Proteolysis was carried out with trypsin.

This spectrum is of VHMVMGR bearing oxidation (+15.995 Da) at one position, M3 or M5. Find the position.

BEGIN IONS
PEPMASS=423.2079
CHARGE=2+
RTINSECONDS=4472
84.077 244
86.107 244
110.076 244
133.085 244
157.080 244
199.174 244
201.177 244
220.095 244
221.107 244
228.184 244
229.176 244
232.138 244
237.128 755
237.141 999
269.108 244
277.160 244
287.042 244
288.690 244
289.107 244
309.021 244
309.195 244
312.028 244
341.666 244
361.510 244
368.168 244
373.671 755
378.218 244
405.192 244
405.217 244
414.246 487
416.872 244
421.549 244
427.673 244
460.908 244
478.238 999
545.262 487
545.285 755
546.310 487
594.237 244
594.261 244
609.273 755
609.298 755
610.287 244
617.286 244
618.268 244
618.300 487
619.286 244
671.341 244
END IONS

Site = M5; peptide = VHMVM[+15.9949]GR. For b(3)+ at 368.168 and y(4)+ at 478.238, M5 gives a match and placement on M3 gives none.

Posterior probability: 98%
Fragment annotation:
mz,ion
232.138,y(2)+
478.238,y(4)+
609.273,y(5)+
373.671,y(6)++
237.128,b(2)+
368.168,b(3)+
414.246,y(4)-CH4SO+
545.285,y(5)-CH4SO+
341.666,y(6)-CH4SO++
610.287,y(5)+ M+1